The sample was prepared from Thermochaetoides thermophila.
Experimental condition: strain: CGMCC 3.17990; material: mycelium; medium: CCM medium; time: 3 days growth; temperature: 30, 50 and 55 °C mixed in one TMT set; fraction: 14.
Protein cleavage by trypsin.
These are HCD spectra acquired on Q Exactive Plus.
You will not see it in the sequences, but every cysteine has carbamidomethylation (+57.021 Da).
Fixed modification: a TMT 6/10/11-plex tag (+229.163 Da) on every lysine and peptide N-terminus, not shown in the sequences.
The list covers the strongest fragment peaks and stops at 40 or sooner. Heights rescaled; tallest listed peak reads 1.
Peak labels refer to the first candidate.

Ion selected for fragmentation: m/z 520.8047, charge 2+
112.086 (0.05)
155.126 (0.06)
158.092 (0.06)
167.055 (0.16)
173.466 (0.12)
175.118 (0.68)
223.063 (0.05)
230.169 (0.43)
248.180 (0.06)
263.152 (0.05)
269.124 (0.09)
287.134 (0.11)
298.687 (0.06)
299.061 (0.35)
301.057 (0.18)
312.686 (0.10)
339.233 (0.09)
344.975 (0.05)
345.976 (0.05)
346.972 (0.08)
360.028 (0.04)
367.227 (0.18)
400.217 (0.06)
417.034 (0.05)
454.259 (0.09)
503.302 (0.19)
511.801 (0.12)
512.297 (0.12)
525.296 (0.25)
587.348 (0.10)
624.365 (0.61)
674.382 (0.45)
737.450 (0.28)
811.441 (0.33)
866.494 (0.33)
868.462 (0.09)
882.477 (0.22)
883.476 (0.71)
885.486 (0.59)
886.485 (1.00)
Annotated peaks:
175.118 y1
587.348 y5
674.382 y6
367.227 b1
454.259 b2
525.296 b3
624.365 b4
312.686 b4²⁺
737.450 b5
866.494 b6
158.092 y1-NH3
287.134 y2-NH3
400.217 y3-NH3
339.233 a1
511.801 p-H2O²⁺
112.086 R-NH3 immonium
230.169 whole tag
Possible sequences: {"HSAVIER": "99%"}
Modified residues: only the fixed ones
Chemical formula: C42[13C]4H78N13[15N]O13
Mass error: -2.8 ppm
Backbone bonds with an ion: 6 of 6
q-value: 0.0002
Protein: RING-type E3 ubiquitin transferase (CTHT_0000320, G0RXT5)
Taxon: Chaetomium thermophilum
Residues whose order the peaks leave open: none